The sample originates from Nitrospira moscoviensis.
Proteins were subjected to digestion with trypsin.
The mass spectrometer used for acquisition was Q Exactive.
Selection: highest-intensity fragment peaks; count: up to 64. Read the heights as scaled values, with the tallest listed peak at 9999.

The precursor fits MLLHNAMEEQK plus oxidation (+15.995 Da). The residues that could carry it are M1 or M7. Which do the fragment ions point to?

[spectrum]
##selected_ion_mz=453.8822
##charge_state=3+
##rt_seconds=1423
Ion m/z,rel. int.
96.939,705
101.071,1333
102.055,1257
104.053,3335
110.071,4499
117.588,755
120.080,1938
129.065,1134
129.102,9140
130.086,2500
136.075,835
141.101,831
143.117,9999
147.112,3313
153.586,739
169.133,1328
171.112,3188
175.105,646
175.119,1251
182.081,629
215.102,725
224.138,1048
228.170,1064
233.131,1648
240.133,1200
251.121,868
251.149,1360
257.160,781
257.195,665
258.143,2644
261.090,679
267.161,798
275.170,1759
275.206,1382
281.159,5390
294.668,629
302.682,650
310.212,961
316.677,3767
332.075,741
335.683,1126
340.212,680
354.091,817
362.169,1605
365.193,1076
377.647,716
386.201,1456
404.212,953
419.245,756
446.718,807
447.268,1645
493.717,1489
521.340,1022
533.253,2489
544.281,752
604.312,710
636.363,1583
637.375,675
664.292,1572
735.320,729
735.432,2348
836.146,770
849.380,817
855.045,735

With the modification at M1, the peptide reads M(ox)LLHNAMEEQK. The site that agrees with y8++ at 493.717, y5 at 664.292 and y7 at 849.380 is M1 and not M7.

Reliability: 99%
Identified fragments: 147.112 -> y1, 275.170 -> y2, 404.212 -> y3, 533.253 -> y4, 664.292 -> y5, 849.380 -> y7, 493.717 -> y8++, 129.102 -> y1-H2O, 130.086 -> y1-NH3, 257.160 -> y2-H2O, 258.143 -> y2-NH3, 386.201 -> y3-H2O, 310.212 -> b3-CH4SO, 447.268 -> b4-CH4SO, 233.131 -> a2, 365.193 -> LHN internal, 101.071 -> Q immonium, 102.055 -> E immonium, 104.053 -> M immonium, 110.071 -> H immonium